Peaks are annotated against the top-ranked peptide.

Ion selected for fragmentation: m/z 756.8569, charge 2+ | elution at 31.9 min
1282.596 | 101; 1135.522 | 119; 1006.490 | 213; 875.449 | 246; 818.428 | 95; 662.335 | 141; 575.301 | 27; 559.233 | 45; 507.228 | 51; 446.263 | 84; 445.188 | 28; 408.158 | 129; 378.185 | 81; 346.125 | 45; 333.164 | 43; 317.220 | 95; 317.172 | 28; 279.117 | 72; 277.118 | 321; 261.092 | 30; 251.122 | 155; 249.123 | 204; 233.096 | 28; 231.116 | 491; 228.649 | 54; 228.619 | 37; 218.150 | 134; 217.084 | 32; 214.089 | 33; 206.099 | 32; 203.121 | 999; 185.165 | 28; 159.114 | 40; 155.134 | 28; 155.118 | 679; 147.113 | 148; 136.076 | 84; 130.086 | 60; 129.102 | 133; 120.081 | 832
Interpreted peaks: y1 +K at 147.113 | y2 +A at 218.150 | y3 +V at 317.220 | y4 +E at 446.263 | y5 +E at 575.301 | y6 +S at 662.335 | y8 +GV at 818.428 | y9 +G at 875.449 | y10 +M at 1006.490 | y11 +E at 1135.522 | y12 +F at 1282.596 | b2 +VM at 231.116 | b3 +F at 378.185 | b4 +E at 507.228 | y1-H2O at 129.102 | y1-NH3 at 130.086 | a2 at 203.121 | int(SE) at 217.084 | int(EM-CO) at 233.096 | int(FE-CO) at 249.123 | int(MF-CO) at 251.122 | int(EM) at 261.092 | int(FE) at 277.118 | int(MF) at 279.117 | int(SEE) at 346.125 | int(MFE) at 408.158 | imm. F at 120.081
Proposed sequence: VMFEMGGVSEEVAK
Confidence in the match: confident
Formula: C65H105N15O22S2
Monoisotopic mass: 1511.7000 Da
Intensity explained: 81%
Bond coverage: 11 of 13
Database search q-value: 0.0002
Precursor neutral mass: 1511.699 Da
Order not fixed by the main ion series: V1-M2, G7-V8

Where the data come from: The digestion used trypsin. Instrument: Q Exactive HF; fragmentation: HCD.